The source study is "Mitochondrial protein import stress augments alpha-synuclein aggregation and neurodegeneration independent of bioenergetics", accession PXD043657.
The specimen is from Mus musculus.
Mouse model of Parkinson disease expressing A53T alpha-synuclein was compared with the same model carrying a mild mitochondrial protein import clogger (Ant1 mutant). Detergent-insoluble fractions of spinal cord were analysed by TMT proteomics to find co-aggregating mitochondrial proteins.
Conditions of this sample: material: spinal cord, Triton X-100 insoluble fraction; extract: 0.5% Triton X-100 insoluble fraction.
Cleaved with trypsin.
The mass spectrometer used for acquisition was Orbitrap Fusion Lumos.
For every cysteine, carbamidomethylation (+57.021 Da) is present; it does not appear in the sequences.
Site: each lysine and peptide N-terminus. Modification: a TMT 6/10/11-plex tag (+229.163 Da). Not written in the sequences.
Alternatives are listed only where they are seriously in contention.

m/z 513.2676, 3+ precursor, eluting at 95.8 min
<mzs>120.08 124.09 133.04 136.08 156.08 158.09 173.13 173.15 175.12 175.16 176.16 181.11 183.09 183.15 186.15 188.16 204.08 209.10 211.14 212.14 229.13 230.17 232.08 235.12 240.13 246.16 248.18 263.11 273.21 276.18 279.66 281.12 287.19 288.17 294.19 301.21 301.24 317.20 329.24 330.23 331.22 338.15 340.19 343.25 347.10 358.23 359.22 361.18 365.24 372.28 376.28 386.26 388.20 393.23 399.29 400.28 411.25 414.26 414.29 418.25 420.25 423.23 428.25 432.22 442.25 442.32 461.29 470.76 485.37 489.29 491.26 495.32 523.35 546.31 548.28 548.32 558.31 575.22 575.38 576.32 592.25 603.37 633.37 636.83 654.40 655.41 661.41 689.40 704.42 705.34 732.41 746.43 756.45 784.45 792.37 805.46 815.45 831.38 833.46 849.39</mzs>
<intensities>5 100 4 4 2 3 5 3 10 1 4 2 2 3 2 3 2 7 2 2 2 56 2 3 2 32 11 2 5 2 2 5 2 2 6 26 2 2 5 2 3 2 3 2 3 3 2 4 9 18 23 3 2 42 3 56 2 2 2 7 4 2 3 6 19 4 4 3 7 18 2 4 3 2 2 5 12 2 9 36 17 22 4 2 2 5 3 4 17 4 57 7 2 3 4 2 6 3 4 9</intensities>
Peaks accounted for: y1 +R 175.12; y2 +A 246.16; y3 +D 361.18; y4 +A 432.22; y5 +C 592.25; y6 +L 705.34; y7 +S 792.37; y8 +G 849.39; b1 +T 331.22; b2 +S 418.25; b3 +A 489.29; b4 +S 576.32; b5 +I 689.40; b6 +G 746.43; b7 +S 833.46; y1-17 158.09; y2-17 229.13; y5-17 575.22; y8-18 831.38; b4-18 558.31; b7-18 815.45; a3 461.29; a4 548.32; a5 661.41; a7 805.46; internal CAD 347.10; immonium C(cam) 133.04; whole tag 230.17
Hits:
* TSASIGSLCADAR (very strong)
Modifications: only the fixed ones; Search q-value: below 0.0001; Protein's organism: Mus musculus; Neutral mass: 1536.781 Da